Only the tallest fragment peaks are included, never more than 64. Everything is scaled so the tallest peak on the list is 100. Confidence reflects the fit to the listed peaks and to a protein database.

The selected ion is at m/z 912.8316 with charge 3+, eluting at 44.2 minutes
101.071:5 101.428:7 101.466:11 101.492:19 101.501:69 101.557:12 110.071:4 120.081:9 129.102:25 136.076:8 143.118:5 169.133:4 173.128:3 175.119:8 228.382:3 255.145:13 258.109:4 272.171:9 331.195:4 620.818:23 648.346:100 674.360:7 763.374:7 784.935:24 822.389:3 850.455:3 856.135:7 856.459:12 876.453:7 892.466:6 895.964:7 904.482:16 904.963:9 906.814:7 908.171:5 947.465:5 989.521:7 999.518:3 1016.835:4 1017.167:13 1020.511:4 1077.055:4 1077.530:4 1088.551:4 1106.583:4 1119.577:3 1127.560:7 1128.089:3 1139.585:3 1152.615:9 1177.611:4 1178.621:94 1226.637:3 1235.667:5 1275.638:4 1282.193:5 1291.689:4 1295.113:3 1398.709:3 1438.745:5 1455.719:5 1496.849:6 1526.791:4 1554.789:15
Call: GLPVVTLFSTRLPDVYRPMGTFNR (60%)
Ion assignments: [(120.081, "Imm-F"), (136.076, "Imm-Y"), (143.118, "a2"), (175.119, "y1"), (620.818, "y10++"), (822.389, "y7"), (906.814, "precursor-H2O+++"), (1020.511, "y17-NH3++"), (1077.055, "y18-NH3++"), (1127.560, "y19-NH3++"), (1226.637, "y21-NH3++"), (1496.849, "b14")]
Probable second peptide in the scan: GAELFRYLLDGYGVPR [z=2] - b3 258.109, y2 272.171, y6 648.346, b6 674.360, y7 763.374, y8 876.453, b10 1178.621, b12 1398.709, b13 1455.719, b14 1554.789

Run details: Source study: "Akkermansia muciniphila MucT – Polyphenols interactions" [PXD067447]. The sample under study is from Akkermansia muciniphila ATCC BAA-835. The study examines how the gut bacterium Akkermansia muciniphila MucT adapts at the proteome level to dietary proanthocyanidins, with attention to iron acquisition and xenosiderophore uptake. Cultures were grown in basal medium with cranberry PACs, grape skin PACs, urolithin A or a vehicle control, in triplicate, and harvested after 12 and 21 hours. Conditions of this sample: strain: MucT (ATCC BAA-835); material: cells; medium: basal medium; treatment: vehicle control; time: 12 h. Proteolysis was carried out with trypsin. Recorded with HCD fragmentation (instrument: Orbitrap Exploris 480).